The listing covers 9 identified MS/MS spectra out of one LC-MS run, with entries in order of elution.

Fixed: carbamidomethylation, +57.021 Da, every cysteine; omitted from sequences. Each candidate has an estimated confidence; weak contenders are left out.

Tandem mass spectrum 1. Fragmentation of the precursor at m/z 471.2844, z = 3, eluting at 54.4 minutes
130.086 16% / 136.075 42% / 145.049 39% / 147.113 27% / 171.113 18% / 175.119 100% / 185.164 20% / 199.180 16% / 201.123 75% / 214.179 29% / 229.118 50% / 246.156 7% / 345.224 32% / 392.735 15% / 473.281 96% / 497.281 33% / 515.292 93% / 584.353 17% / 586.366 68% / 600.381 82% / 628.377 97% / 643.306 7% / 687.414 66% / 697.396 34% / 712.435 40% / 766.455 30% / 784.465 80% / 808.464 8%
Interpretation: GRVTTLPTLQVAR (confident, 99%)
Monoisotopic mass: 1410.8307 Da
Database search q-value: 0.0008
Peak identities: 175.119 [y1], 246.156 [y2], 345.224 [y3], 473.281 [y4], 586.366 [y5], 687.414 [y6], 784.465 [y7], 392.735 [y7 2+], 515.292 [b5], 628.377 [b6], 766.455 [y7-H2O], 497.281 [b5-H2O], 808.464 [b8-H2O], 600.381 [a6], 171.113 [VA internal], 201.123 [VT internal]

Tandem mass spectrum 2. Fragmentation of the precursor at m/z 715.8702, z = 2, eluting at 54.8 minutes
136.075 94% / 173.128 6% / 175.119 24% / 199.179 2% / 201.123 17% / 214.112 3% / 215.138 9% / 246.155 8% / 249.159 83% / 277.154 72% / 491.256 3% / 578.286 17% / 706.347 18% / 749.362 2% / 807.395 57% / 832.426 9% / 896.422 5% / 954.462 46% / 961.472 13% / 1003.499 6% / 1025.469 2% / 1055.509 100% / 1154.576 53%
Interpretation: YLVTFTQSGTSAR (confident, 99%)
Monoisotopic mass: 1429.7201 Da
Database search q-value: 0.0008
Peak identities: 175.119 [y1], 246.155 [y2], 491.256 [y5], 578.286 [y6], 706.347 [y7], 807.395 [y8], 954.462 [y9], 1055.509 [y10], 1154.576 [y11], 277.154 [b2], 249.159 [a2], 173.128 [VT-CO internal], 201.123 [VT internal], 136.075 [immonium Y]

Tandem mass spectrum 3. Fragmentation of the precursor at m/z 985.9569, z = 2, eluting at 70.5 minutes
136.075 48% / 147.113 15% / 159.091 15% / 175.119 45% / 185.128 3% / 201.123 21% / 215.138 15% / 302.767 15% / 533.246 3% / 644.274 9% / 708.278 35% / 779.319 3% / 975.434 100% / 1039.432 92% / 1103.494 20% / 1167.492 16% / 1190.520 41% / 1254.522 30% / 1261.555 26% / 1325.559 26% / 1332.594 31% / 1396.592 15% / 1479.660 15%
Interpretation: IAGWFAASGAPYAPEM[Oxidation]CR (probable, 90%)
Monoisotopic mass: 1969.8815 Da
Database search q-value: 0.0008
Peak identities: 175.119 [y1], 708.278 [y5], 779.319 [y6], 1039.432 [y8], 1167.492 [y10], 1254.522 [y11], 1325.559 [y12], 1396.592 [y13], 185.128 [b2], 975.434 [y8-CH4SO], 1103.494 [y10-CH4SO], 1190.520 [y11-CH4SO], 1261.555 [y12-CH4SO], 1332.594 [y13-CH4SO], 1479.660 [y14-CH4SO], 136.075 [immonium Y], 159.091 [immonium W]

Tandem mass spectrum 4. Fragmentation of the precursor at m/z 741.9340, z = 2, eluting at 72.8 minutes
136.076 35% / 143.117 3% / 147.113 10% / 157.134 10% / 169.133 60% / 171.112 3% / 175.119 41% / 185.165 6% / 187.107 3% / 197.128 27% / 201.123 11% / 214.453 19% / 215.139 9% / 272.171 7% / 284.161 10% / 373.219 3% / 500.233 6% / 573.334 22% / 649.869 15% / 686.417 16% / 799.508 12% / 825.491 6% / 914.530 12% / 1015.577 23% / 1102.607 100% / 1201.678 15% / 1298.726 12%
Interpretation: LAPVSTDLLTVTPR (confident, 99%)
Monoisotopic mass: 1481.8453 Da
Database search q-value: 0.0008
Peak identities: 175.119 [y1], 272.171 [y2], 373.219 [y3], 573.334 [y5], 686.417 [y6], 799.508 [y7], 914.530 [y8], 1015.577 [y9], 1102.607 [y10], 1201.678 [y11], 1298.726 [y12], 649.869 [y12 2+], 157.134 [a2], 169.133 [PV-CO internal], 187.107 [VS internal], 197.128 [PV internal], 201.123 [TV internal], 215.139 [LT internal], 284.161 [PVS internal], 500.233 [PVSTD internal]

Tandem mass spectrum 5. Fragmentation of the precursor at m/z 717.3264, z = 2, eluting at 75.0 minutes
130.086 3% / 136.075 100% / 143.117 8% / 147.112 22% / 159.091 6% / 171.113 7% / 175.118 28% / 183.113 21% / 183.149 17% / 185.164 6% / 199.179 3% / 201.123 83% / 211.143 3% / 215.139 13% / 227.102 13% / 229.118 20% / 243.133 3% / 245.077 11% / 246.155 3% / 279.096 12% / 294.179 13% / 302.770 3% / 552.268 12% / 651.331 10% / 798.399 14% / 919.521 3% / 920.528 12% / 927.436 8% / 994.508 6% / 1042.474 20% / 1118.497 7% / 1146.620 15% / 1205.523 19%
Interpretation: EVYDEFVEEFK (confident, 99%)
Monoisotopic mass: 1432.6398 Da
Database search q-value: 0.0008
Peak identities: 147.112 [y1], 294.179 [y2], 552.268 [y4], 651.331 [y5], 798.399 [y6], 927.436 [y7], 1042.474 [y8], 1205.523 [y9], 229.118 [b2], 130.086 [y1-NH3], 201.123 [a2], 245.077 [DE internal], 279.096 [YD internal], 136.075 [immonium Y]

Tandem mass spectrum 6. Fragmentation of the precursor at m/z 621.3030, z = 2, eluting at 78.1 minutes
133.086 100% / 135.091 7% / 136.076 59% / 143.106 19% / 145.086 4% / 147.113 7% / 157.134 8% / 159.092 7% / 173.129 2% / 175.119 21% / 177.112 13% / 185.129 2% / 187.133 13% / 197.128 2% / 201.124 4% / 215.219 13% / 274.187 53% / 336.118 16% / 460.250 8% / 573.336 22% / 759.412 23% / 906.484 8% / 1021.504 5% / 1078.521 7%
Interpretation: YGDFWIADVR (confident, 99%)
Monoisotopic mass: 1240.5877 Da
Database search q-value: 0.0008
Peak identities: 175.119 [y1], 274.187 [y2], 460.250 [y4], 573.336 [y5], 759.412 [y6], 906.484 [y7], 1021.504 [y8], 1078.521 [y9], 336.118 [b3], 157.134 [IA-CO internal], 185.129 [IA internal], 136.076 [immonium Y], 159.092 [immonium W]

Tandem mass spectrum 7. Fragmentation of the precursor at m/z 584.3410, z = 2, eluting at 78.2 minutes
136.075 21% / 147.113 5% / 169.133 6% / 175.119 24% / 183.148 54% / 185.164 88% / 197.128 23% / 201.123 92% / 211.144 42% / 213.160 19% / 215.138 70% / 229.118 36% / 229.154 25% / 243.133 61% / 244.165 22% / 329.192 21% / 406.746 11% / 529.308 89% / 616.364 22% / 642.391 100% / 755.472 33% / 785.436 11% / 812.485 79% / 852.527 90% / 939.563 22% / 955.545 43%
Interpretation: DLSPLLSLPGR (confident, 99%)
Monoisotopic mass: 1166.6659 Da
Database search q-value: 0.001
Peak identities: 175.119 [y1], 329.192 [y3], 529.308 [y5], 642.391 [y6], 755.472 [y7], 852.527 [y8], 939.563 [y9], 229.118 [b2], 201.123 [a2], 183.148 [PL-CO internal], 211.144 [PL internal]

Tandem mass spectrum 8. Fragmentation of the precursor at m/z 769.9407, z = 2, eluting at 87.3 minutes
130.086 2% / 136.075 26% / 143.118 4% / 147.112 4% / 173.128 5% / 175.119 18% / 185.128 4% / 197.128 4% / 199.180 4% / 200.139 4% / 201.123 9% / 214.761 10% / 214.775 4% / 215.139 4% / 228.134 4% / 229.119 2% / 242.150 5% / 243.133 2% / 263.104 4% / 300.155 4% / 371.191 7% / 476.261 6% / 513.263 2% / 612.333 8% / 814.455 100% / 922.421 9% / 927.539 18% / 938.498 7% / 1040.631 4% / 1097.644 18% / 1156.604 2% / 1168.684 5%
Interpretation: AAVEAGLLPGLAPFGR (confident, 99%)
Monoisotopic mass: 1537.8617 Da
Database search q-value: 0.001
Peak identities: 175.119 [y1], 476.261 [y4], 814.455 [y8], 927.539 [y9], 1040.631 [y10], 1097.644 [y11], 1168.684 [y12], 242.150 [b3], 371.191 [b4], 612.333 [b7], 185.128 [LA internal], 201.123 [VE-CO internal], 229.119 [VE internal], 300.155 [AVE internal]

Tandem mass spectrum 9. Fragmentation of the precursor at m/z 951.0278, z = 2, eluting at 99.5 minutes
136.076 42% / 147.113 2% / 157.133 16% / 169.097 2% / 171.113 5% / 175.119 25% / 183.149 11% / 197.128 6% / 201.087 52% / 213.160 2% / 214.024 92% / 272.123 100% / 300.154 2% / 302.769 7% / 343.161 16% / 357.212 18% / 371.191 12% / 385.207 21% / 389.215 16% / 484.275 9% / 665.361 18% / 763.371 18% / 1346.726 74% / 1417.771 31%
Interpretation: AEAIVAPTELLQYLGQGK (probable, 90%)
Monoisotopic mass: 1900.0306 Da
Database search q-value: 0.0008
Peak identities: 147.113 [y1], 389.215 [y4], 665.361 [y6], 1346.726 [y12], 1417.771 [y13], 201.087 [b2], 272.123 [b3], 385.207 [b4], 484.275 [b5], 357.212 [a4], 169.097 [AP internal], 171.113 [VA internal], 213.160 [IV internal], 136.076 [immonium Y]

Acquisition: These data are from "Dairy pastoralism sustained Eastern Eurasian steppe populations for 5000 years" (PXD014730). Ancient dental calculus from individuals at archaeological sites in the Eastern Eurasian steppe was analysed by shotgun proteomics to detect dietary milk proteins. The aim was to date the onset of ruminant and horse dairying across about 5000 years. Sample conditions: organism: Homo sapiens (ancient); material: dental calculus; extract: demineralized, SP3 protein extraction. The proteins underwent trypsin digestion. The mass spectrometer was Q Exactive.